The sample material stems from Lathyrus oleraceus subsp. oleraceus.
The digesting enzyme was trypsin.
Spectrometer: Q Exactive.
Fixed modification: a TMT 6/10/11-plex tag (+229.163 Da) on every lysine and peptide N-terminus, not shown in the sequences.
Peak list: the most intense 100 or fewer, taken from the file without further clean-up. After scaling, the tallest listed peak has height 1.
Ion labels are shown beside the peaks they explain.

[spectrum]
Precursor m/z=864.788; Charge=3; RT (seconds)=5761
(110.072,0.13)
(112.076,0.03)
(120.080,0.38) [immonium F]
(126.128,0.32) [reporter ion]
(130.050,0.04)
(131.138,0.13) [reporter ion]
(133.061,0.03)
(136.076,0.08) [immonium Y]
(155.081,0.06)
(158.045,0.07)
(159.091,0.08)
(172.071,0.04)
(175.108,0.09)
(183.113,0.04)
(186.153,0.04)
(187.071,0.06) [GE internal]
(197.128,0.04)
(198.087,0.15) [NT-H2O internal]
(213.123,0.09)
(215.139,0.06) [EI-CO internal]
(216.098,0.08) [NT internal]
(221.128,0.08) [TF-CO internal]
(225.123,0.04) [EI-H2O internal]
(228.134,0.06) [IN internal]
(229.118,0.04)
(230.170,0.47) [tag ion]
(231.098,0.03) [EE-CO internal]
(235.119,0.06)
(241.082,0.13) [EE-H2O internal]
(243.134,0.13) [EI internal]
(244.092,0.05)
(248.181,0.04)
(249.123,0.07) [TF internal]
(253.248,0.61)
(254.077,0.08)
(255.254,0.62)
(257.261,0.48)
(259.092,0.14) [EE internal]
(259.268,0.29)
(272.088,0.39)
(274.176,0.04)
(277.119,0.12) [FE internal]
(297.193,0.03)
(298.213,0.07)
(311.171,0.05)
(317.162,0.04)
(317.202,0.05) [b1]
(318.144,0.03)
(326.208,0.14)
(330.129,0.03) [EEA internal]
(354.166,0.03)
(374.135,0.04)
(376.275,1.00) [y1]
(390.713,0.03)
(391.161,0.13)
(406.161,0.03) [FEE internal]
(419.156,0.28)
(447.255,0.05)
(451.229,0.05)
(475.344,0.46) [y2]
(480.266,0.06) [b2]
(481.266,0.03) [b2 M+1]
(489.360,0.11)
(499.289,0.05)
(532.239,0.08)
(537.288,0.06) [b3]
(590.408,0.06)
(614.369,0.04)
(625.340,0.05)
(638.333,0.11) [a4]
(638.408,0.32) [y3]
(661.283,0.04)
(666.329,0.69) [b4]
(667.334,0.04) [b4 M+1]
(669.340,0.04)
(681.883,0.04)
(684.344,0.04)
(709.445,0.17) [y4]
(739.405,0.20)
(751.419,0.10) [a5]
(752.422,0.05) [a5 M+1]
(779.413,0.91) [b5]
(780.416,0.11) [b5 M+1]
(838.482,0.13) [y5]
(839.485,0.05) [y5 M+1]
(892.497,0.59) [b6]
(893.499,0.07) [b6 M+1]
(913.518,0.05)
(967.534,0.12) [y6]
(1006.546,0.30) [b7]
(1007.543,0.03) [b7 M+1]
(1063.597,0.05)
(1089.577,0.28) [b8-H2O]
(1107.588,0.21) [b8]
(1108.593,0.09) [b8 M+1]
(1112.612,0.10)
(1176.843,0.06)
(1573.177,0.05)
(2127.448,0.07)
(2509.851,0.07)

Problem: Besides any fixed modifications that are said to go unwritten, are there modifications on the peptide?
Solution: Modifications to report: none.

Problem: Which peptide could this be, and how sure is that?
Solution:
1) SYGEIINTFEELEEAYVK | 99%